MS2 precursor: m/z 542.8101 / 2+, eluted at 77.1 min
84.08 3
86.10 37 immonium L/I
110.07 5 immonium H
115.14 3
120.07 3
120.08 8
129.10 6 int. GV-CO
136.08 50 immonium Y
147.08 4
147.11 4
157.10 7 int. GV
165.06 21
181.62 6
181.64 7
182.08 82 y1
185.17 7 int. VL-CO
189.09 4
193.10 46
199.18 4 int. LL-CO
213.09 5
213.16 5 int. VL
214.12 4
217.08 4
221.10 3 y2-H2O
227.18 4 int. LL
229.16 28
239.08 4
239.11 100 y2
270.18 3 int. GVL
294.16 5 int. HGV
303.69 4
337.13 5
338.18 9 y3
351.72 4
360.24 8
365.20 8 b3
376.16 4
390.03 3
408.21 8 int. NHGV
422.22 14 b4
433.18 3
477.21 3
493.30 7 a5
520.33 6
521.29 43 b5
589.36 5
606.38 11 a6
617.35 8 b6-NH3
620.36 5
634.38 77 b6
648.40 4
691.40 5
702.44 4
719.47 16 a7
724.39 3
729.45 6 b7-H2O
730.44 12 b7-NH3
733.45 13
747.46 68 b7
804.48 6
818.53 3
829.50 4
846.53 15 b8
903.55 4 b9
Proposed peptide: LNHGVLLVGY
Conf.: 99%
Could also be: none in contention
Modifications: none
Precursor error: -1.9 ppm
Explained intensity: 72%
Bonds covered: 7 of 9
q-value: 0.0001
Measured neutral mass: 1083.606 Da
Specificity: one end was not made by the enzyme
Order not shown by the fragments: L1-H3

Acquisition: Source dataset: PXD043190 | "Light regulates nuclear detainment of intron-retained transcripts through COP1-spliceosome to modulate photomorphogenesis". Sample: Arabidopsis thaliana. Recorded for this sample: genotype: DCS1 overexpression (YFP tag); treatment: immunoprecipitation bait DCS1 (YFP tag). Digestion enzyme: trypsin. Mass spectrometer Orbitrap Fusion, fragmentation HCD.